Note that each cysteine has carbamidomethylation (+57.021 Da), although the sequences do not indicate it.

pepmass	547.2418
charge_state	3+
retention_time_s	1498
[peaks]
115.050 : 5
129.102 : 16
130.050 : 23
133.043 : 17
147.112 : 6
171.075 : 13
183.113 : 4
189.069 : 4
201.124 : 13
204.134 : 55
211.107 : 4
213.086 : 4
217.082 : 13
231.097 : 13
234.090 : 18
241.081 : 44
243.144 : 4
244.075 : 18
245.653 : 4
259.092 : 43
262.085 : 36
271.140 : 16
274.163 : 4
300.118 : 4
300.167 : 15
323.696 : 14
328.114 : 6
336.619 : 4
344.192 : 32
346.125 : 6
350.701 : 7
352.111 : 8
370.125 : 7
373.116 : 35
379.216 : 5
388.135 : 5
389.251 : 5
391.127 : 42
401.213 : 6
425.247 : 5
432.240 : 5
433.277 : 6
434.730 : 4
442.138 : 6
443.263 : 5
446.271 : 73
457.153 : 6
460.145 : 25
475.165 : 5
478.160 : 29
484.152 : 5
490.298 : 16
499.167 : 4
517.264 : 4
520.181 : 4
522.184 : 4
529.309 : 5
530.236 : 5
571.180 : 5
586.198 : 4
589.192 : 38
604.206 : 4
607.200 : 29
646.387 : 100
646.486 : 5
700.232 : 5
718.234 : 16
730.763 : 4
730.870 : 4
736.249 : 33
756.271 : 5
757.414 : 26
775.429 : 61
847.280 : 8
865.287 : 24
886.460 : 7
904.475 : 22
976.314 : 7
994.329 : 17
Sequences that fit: {"CTESEEEEVTK(gg)GK": "99%"}
Modified residues: a diglycine remnant of ubiquitin on K11 | Formula: C64H106N18O30S | Error: -0.4 ppm | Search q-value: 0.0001 | Measured neutral mass: 1638.704 Da | Residues the ladder does not order: C1-T2
Peak identities: y(1) at 147.112 | y(2) at 204.134 | y(3) at 446.271 | y(4)^2+ at 274.163 | y(5) at 646.387 | y(5)^2+ at 323.696 | y(6) at 775.429 | y(7) at 904.475 | y(8)^2+ at 517.264 | b(2) at 262.085 | b(3) at 391.127 | b(4) at 478.160 | b(5) at 607.200 | b(6) at 736.249 | b(7) at 865.287 | b(8) at 994.329 | y(1)-H2O at 129.102 | y(4)-H2O at 529.309 | y(6)-H2O at 757.414 | y(6)-H2O^2+ at 379.216 | y(7)-H2O at 886.460 | b(2)-H2O at 244.075 | b(3)-H2O at 373.116 | b(4)-H2O at 460.145 | b(5)-H2O at 589.192 | b(6)-H2O at 718.234 | b(7)-H2O at 847.280 | b(8)-H2O at 976.314 | a(1) at 133.043 | a(2) at 234.090 | int. VT-H2O at 183.113 | int. VT at 201.124 | int. TE-H2O at 213.086 | int. ES at 217.082 | int. TE at 231.097 | int. EE-H2O at 241.081 | int. EE at 259.092 | int. K(gg)G at 300.167 | int. ESE-H2O at 328.114 | int. TK(gg) at 344.192 | int. ESE at 346.125 | int. EEE-H2O at 370.125 | int. EEE at 388.135 | int. TK(gg)G at 401.213 | int. VTK(gg)-H2O at 425.247 | int. VTK(gg) at 443.263 | int. ESEE at 475.165

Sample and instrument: Sample source (organism): Mus musculus. Sample conditions: material: macrophages; treatment: vehicle (PBS); extract: K-ε-GG ubiquitin remnant peptide enrichment. Protein cleavage by trypsin. The spectra come from Q Exactive, and fragmentation was by HCD.